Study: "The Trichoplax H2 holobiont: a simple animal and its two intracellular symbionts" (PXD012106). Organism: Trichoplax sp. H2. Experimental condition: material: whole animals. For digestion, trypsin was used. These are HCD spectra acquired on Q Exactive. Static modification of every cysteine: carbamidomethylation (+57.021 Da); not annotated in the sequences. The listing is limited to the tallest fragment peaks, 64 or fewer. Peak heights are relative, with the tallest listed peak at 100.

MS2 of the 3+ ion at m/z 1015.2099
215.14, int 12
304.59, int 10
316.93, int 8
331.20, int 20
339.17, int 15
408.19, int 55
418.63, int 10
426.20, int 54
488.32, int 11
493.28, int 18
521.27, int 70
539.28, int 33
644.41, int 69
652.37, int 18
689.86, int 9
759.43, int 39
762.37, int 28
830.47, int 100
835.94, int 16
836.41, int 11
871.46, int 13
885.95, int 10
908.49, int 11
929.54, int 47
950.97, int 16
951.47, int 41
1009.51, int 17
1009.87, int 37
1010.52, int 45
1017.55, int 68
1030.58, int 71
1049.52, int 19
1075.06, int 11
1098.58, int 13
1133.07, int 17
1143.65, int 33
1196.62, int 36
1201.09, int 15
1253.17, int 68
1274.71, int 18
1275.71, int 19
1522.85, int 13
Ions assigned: 215.14 = internal LT | 339.17 = b3 | 408.19 = b4-H2O | 426.20 = b4 | 488.32 = y4 | 521.27 = b5-H2O | 539.28 = b5 | 644.41 = y6 | 652.37 = b6 | 759.43 = y7 | 830.47 = y8 | 929.54 = y9 | 950.97 = b16^2+ | 1010.52 = b9 | 1017.55 = y18^2+ | 1030.58 = y10 | 1049.52 = b18-NH3^2+ | 1075.06 = y19^2+ | 1098.58 = b19-H2O^2+ | 1196.62 = y21^2+ | 1253.17 = y22^2+ | 1274.71 = y12 | 1275.71 = y12 iso1
Candidate: [Gln->pyro-Glu]-QLNSIIKDDERVEFVMLTVADGVTLVR (prob. 99%)
Molecular formula: C134H223N35O43S
Theoretical neutral mass: 3042.6060 Da
Mass error: +0.6 ppm
Backbone bonds with an ion: 14 of 26
Protein: Caffeoyl-CoA O-methyltransferase (TRIADDRAFT_33791, B3SD99)
Position in protein: 193-219
Residues the ladder does not order: Q1-N3, K7-D8, E10-V15, G22-V23, T24-R27